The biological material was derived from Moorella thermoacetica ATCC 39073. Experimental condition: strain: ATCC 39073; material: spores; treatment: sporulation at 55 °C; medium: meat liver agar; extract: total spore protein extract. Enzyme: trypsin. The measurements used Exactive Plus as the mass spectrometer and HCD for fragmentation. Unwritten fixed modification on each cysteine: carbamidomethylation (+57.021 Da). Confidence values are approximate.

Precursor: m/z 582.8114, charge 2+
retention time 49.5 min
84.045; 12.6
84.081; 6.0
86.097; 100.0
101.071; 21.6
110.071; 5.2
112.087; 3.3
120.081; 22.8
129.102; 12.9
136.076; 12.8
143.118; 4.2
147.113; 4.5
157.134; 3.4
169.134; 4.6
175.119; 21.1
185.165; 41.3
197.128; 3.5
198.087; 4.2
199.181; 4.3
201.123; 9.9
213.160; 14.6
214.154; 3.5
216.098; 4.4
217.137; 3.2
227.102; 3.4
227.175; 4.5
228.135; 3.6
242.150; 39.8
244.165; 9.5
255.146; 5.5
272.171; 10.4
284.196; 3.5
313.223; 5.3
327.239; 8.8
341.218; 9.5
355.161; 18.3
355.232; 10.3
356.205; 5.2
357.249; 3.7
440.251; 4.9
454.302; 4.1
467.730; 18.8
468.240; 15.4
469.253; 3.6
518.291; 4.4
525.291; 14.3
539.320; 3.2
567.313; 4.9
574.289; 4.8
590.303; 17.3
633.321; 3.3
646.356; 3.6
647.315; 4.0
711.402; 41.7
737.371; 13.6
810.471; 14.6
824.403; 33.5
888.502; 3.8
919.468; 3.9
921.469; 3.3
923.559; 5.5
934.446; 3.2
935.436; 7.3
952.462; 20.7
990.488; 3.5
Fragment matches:
- Imm-Q-NH3, 84.05
- Imm-L/I, 86.10
- Imm-Q, 101.07
- Imm-R-NH3, 112.09
- Imm-F, 120.08
- y1+, 175.12
- a2+, 185.17
- internal-QS-H2O, 198.09
- b2+, 213.16
- internal-QS, 216.10
- y2-NH3+, 255.15
- y2+, 272.17
- a3+, 313.22
- b3+, 341.22
- y8-H2O++, 467.73
- y5+, 590.30
- y6+, 737.37
- y7+, 824.40
- y8-H2O+, 934.45
- y8-NH3+, 935.44
- y8+, 952.46
Peptide: VLQSFGNFPR
Confidence: 99%
Calculated monoisotopic mass: 1163.6087 Da
Precursor mass error: -0.4 ppm
Matched intensity: 54%
Backbone bonds with an ion: 6 of 9
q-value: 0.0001
Precursor neutral mass: 1163.608 Da
Probable co-eluting peptide: AGIIVPEQLPK (2+, m/z 582.85): y1+ 147.11, b3+ 242.15, y2+ 244.17, b4+ 355.23, y3+ 357.25, b5+ 454.30, y6+ 711.40, y7+ 810.47, y8+ 923.56